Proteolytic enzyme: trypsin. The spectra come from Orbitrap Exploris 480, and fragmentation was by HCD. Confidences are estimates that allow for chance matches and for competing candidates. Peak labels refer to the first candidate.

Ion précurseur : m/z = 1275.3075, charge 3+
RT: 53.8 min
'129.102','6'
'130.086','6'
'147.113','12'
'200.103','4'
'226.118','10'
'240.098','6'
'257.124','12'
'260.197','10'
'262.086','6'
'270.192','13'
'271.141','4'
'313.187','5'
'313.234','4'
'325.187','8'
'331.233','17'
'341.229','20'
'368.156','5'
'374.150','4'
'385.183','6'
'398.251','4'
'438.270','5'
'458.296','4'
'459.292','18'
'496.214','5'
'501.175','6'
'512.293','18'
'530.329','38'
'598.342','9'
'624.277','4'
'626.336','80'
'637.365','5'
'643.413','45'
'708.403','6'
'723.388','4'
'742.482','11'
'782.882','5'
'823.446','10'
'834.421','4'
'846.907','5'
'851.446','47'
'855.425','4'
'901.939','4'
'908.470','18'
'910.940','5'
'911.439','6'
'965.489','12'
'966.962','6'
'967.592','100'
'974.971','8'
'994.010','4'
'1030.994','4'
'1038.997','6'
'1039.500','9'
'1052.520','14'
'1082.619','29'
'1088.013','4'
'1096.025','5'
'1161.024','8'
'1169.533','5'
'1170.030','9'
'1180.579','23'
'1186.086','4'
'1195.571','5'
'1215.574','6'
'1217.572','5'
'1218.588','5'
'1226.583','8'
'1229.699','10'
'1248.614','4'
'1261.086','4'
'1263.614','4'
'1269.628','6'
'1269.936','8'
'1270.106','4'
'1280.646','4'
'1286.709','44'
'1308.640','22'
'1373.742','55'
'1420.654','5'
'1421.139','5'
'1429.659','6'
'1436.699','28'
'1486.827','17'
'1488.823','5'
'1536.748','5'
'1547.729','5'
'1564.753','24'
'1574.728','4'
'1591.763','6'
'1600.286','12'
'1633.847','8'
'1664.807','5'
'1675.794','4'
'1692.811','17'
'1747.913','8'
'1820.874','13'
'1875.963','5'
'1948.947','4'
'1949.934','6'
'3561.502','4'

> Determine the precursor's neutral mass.
The m/z less the proton mass (1.00728), all multiplied by 3, is 3822.901 Da.

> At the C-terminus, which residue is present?
It is lysine (K).

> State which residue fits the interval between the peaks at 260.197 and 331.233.
The residue mass of alanine (A) is 71.037, which matches the gap of 71.036.

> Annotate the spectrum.
129.10 (y1-H2O), 130.09 (y1-NH3), 147.11 (y1), 200.10 (int AQ), 226.12 (int PQ), 257.12 (int QQ), 260.20 (y2), 262.09 (int NM[+15.9949]), 270.19 (b2), 271.14 (int AQA), 313.19 (int LAQ), 313.23 (a3), 325.19 (int PQV), 331.23 (y3), 341.23 (b3), 385.18 (int QQQ), 398.25 (b4), 438.27 (int PQVL), 459.29 (y4), 512.29 (b5), 530.33 (y5), 598.34 (a6), 626.34 (b6), 637.37 (int PQVLAQ), 643.41 (y6), 723.39 (b7), 742.48 (y7), 782.88 (b15++), 834.42 (b8-NH3), 846.91 (b16++), 851.45 (b8), 901.94 (b17-H2O++), 908.47 (b9), 910.94 (b17++), 911.44 (b17++ M+1), 965.49 (b10), 967.59 (y9), 974.97 (b18++), 1039.00 (b19++), 1039.50 (b19++ M+1), 1052.52 (b11), 1082.62 (y10), 1096.03 (b20++), 1161.02 (b21-NH3++), 1169.53 (b21++), 1170.03 (b21++ M+1), 1180.58 (b12), 1186.09 (y21-NH3++), 1217.57 (b22-NH3++), 1261.09 (b23-NH3++), 1269.63 (precursor-NH3+++), 1280.65 (a13), 1286.71 (y12), 1308.64 (b13), 1373.74 (y13), 1436.70 (b14), 1486.83 (y14), 1547.73 (b15-NH3), 1564.75 (b15), 1633.85 (y15), 1675.79 (b16-NH3), 1692.81 (b16), 1747.91 (y16), 1820.87 (b17), 1875.96 (y17), 1948.95 (b18), 1949.93 (b18 M+1)

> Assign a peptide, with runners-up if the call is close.
RLAGNNPQGGSQQQQQQQQNM[+15.9949]LSGFDPQVLAQALK
ID confidence: very likely

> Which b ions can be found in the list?
b2, b3, b4, b5, b6, b7, b8, b9, b10, b11, b12, b13, b14, b15, b16, b17, b18, b19, b20 and b21.

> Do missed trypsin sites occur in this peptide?
Number missed: 1, directly after R1.